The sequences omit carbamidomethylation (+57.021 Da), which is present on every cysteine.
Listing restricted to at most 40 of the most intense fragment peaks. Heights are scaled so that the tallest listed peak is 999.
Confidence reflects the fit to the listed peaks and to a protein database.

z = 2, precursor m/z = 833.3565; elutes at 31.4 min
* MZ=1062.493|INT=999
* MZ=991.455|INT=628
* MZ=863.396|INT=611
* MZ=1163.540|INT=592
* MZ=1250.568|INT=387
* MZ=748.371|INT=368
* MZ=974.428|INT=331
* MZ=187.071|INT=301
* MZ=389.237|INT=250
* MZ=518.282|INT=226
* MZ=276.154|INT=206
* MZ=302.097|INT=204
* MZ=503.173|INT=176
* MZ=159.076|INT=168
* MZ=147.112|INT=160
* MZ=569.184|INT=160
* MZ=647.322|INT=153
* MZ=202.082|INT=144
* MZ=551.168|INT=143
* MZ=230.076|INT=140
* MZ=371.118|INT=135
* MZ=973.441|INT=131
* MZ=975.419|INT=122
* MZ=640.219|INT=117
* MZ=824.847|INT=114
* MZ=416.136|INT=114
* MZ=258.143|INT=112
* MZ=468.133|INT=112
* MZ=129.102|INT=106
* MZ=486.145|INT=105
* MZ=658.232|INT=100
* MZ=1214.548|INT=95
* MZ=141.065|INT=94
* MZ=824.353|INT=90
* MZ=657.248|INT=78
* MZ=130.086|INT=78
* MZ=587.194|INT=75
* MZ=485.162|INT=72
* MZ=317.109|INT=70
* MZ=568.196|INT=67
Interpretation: GEDNSTAQDTEELEK
Probability: 99%
Chemical formula: C65H104N18O33 | Precursor mass error: -1.7 ppm | Source protein: Protein LYRIC (MTDH, Q86UE4) | Residues whose order the peaks leave open: G1-E2
Peak assignments: 129.102 is y1-H2O, 130.086 is y1-NH3, 147.112 is y1, 159.076 is a2, 187.071 is b2, 202.082 is int NS, 230.076 is int DN, 258.143 is y2-H2O, 276.154 is y2, 302.097 is b3, 317.109 is int DNS, 389.237 is y3, 416.136 is b4, 485.162 is b5-H2O, 486.145 is b5-NH3, 503.173 is b5, 518.282 is y4, 587.194 is b6-NH3, 647.322 is y5, 657.248 is b7-H2O, 658.232 is b7-NH3, 748.371 is y6, 824.353 is prec-H2O++, 824.847 is prec-NH3++, 863.396 is y7, 973.441 is y8-H2O, 974.428 is y8-NH3, 991.455 is y8, 1062.493 is y9, 1163.540 is y10, 1250.568 is y11

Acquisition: The sample is from Homo sapiens. The fragments were produced by HCD.